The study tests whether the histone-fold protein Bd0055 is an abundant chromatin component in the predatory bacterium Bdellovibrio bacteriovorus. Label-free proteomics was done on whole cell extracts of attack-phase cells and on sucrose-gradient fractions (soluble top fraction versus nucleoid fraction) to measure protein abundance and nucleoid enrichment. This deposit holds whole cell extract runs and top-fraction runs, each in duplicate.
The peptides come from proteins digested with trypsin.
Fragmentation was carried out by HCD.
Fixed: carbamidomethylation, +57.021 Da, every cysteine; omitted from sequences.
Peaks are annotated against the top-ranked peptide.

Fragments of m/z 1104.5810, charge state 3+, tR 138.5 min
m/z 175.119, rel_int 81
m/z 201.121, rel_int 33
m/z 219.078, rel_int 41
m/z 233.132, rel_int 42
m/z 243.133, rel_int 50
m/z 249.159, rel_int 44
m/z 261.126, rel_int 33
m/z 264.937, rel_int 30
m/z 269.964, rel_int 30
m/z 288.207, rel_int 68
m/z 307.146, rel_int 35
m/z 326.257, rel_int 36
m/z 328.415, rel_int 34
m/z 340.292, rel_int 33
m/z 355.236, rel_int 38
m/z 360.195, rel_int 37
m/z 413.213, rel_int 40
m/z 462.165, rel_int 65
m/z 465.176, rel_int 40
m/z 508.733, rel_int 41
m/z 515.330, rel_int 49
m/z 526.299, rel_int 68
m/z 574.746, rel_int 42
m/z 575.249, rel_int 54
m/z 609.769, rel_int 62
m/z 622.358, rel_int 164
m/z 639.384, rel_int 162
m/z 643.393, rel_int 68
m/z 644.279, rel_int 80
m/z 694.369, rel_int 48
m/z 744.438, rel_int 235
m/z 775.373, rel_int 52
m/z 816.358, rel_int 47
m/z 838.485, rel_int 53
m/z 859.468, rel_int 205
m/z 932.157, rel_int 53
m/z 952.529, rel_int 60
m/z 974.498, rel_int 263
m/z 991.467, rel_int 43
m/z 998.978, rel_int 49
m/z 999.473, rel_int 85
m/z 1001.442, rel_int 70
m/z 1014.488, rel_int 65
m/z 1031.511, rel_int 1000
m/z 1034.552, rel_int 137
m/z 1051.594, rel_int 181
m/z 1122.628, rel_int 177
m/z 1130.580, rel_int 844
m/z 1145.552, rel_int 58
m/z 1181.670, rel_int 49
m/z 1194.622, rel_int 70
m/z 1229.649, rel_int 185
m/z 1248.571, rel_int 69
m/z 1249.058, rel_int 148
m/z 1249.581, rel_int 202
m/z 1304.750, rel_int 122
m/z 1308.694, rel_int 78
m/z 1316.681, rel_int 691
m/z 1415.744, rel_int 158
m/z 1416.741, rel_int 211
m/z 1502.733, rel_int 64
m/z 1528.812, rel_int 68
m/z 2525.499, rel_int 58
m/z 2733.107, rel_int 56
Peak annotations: y1 at 175.119, internal-AM(ox) at 219.078, internal-M(ox)L-CO at 233.132, internal-M(ox)L at 261.126, y2 at 288.207, b4 at 355.236, internal-M(ox)LV at 360.195, internal-NVAQ at 413.213, y4 at 515.330, b7-NH3 at 622.358, b7 at 639.384, y6 at 643.393, y7 at 744.438, b9 at 838.485, y8 at 859.468, b10 at 952.529, y9 at 974.498, y10-NH3 at 1014.488, y10 at 1031.511, b11-NH3 at 1034.552, b11 at 1051.594, b12 at 1122.628, y11 at 1130.580, y12 at 1229.649, b14-H2O at 1304.750, y13 at 1316.681, y14 at 1415.744, y14 M+1 at 1416.741, y15 at 1528.812
Likeliest peptide: LGLAANVAQNVASLGGEAM(ox)LVSVVGDDTGANLLR, probability 0.99
Calculated monoisotopic mass: 3310.7191 Da | Bond coverage: 19 of 33 | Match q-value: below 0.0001 | Source protein: D-glycero-beta-D-manno-heptose-7-phosphate kinase (B9G79_14855, A0A1Z3NBA1) | Protein's organism: Bdellovibrio bacteriovorus | Precursor neutral mass: 3310.721 Da